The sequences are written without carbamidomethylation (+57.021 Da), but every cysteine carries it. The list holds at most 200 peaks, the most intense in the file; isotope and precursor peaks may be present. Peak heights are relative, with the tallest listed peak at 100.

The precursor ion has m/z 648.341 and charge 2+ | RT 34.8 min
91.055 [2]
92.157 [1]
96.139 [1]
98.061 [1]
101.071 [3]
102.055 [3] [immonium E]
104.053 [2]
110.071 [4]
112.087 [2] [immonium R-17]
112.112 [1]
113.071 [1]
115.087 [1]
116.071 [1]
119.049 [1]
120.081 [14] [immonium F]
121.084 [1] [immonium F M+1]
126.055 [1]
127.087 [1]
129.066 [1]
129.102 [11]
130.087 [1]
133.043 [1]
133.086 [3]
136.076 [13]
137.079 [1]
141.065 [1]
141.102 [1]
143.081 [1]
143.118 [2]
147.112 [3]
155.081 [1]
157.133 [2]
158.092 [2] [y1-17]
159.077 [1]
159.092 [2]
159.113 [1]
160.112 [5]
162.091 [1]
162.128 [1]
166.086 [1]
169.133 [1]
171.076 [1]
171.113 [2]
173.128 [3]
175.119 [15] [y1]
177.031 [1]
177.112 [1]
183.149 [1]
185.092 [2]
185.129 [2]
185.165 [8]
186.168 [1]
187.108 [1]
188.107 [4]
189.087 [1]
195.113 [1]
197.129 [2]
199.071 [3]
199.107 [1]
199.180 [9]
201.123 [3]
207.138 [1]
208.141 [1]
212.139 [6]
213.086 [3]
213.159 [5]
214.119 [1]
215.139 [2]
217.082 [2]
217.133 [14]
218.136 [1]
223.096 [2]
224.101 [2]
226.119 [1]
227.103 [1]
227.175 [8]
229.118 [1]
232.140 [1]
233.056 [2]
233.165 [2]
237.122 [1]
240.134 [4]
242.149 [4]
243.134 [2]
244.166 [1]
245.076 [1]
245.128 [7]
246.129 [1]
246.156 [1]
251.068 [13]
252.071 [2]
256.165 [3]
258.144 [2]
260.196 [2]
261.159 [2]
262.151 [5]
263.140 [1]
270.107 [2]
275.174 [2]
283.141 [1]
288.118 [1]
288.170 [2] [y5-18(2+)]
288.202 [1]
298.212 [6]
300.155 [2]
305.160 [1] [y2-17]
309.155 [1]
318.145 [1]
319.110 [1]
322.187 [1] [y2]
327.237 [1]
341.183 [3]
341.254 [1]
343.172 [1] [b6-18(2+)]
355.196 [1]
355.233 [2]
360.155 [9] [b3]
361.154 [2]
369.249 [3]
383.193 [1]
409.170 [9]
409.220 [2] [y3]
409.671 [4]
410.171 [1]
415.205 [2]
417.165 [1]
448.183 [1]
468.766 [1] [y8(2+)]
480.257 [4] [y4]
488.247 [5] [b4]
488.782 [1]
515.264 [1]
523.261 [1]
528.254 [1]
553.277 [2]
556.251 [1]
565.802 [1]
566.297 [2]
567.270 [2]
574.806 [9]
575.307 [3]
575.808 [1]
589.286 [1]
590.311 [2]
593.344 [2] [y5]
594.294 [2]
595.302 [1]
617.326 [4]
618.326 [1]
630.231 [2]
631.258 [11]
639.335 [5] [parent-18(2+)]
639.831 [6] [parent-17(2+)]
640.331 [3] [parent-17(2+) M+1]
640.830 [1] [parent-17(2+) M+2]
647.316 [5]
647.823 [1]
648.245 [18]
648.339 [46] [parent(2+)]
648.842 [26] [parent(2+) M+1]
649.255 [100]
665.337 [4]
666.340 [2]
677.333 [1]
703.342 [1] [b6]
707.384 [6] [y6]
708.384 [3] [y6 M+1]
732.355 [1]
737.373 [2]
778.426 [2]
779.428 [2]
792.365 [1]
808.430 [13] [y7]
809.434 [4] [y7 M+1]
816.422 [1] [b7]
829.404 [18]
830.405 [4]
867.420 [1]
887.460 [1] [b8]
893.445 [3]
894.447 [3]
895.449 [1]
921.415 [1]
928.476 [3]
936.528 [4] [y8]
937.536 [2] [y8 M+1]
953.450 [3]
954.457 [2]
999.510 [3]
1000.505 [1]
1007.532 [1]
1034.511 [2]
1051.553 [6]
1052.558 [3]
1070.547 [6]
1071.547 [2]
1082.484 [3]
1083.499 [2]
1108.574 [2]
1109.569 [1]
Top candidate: [Delta:H(2)C(2)]-FGEKTNLASFR
How sure: 0.30

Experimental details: Sample conditions: organism: Heteractis magnifica; material: tentacle tissue. The proteins underwent trypsin digestion. The mass spectrometer used was Q Exactive, with HCD as the fragmentation method.